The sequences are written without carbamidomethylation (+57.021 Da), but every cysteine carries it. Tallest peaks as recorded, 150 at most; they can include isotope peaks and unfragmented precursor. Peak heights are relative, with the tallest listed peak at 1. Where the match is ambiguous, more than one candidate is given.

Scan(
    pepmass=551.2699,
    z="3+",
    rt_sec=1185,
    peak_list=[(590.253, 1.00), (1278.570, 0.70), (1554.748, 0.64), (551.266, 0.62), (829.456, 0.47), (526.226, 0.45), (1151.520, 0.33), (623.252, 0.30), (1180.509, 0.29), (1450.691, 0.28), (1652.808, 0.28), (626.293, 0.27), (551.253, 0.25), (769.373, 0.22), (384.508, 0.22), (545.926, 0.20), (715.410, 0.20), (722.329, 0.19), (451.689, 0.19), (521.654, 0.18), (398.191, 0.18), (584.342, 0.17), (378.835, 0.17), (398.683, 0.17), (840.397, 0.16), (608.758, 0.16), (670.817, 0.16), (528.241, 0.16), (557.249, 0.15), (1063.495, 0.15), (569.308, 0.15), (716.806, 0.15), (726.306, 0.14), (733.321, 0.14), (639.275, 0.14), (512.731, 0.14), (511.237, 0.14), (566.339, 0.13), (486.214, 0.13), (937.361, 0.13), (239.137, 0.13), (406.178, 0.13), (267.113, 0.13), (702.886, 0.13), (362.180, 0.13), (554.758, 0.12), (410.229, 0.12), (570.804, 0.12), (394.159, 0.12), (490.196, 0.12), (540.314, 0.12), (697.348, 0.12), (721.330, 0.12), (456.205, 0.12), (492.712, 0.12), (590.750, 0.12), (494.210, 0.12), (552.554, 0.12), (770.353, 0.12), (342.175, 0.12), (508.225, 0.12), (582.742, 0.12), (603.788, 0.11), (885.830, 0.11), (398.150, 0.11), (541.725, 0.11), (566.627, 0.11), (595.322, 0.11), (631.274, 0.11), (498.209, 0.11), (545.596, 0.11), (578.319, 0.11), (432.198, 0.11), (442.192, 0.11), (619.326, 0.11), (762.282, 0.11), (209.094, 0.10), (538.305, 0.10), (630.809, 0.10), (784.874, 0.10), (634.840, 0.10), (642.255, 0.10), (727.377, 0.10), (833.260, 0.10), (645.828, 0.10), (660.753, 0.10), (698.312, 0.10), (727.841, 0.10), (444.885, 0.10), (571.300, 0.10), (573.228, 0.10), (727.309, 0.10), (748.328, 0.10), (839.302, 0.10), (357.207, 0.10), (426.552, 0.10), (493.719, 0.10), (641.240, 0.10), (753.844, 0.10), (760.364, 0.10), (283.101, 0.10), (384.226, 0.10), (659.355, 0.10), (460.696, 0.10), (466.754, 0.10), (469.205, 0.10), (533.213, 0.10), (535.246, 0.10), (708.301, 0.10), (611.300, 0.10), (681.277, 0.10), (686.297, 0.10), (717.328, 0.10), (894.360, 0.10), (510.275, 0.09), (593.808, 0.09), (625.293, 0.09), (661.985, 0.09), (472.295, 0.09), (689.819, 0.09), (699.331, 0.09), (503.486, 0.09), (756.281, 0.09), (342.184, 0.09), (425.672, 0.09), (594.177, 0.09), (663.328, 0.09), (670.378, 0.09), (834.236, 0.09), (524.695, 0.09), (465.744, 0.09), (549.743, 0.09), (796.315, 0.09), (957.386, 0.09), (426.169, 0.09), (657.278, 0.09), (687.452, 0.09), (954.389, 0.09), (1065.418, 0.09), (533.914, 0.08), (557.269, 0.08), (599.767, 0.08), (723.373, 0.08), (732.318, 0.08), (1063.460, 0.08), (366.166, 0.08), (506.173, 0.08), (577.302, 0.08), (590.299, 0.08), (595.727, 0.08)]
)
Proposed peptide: PSKDEEHNNQVLNK
Certainty: high
Modified residues: none
Precursor error: -5.0 ppm
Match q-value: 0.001
Species: Escherichia coli
Measured neutral mass: 1650.788 Da
Peptide ends: one end was not made by the enzyme
Order taken from the database: S2-E5, L12-K14
Marked peaks: {"715.410": "y6+", "829.456": "y7+ +N", "1554.748": "y13+", "557.249": "b5+", "686.297": "b6+ +E", "469.205": "b8++ +HN", "526.226": "b9++ +N", "590.253": "b10++ +Q", "1278.570": "b11+ +V", "357.207": "y3-NH3+", "584.342": "y5-NH3+", "603.788": "y10-H2O++", "1450.691": "y12-NH3+", "769.373": "y13-NH3++", "460.696": "b8-NH3++", "631.274": "b11-NH3++", "545.596": "parent-NH3+++", "342.175": "int NQV", "494.210": "int HNNQ", "545.926": "parent-NH3+++ isotope", "590.750": "b10++ isotope"}

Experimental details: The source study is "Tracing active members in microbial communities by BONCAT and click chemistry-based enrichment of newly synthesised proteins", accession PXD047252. Species in the dataset: Saccharomyces cerevisiae and Escherichia coli str. K-12 substr. W3110. The study develops a workflow to enrich newly synthesised proteins labelled by BONCAT (azidohomoalanine) using click chemistry and streptavidin affinity capture for metaproteomics. It was tested on a mixture of AHA-labelled E. coli shifted from glucose to lactose and unlabelled yeast. It was then applied to a laboratory biogas reactor community shifted from glucose to ethanol. Recorded for this sample: extract: newly synthesised protein eluate (amino acid-blocked streptavidin beads). Proteolysis was carried out with trypsin. Instrument for these spectra: Bruker Daltonics timsTOF series.